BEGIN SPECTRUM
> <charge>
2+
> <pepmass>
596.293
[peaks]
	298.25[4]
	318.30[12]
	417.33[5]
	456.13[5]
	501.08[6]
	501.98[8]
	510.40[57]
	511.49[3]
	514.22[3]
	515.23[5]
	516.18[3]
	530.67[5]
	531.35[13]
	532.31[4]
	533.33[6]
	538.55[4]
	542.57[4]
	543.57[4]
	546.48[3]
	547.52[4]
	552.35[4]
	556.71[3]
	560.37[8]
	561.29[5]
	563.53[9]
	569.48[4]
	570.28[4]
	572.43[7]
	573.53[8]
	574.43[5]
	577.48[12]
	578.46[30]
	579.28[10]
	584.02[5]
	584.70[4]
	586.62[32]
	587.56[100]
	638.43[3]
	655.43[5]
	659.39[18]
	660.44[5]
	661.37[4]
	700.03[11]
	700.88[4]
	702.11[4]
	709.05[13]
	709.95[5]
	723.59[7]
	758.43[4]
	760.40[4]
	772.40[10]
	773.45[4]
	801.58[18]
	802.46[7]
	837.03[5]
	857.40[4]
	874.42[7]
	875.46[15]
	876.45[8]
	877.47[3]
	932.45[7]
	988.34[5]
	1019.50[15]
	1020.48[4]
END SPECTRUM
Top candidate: TASC(+57.02)LQNVNGK (confident, 99%)
Residues the ladder does not order: T1-A2, N9-K11
Peak annotations: 318.30 (y3), 417.33 (y4), 510.40 (y9++), 515.23 (b5-H2O), 531.35 (y5), 532.31 (y5 M+1), 533.33 (b5), 587.56 (prec-H2O++), 659.39 (y6), 660.44 (y6 M+1), 772.40 (y7), 773.45 (y7 M+1), 857.40 (b8-NH3), 874.42 (b8), 932.45 (y8), 1019.50 (y9), 1020.48 (y9 M+1)

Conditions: Biological source: Magallana gigas. Sample details: material: gill mitochondria; extract: phosphoprotein-enriched mitochondrial proteins. Peptides were produced with trypsin as the protease. Expect fragment mass errors of up to 0.5 m/z.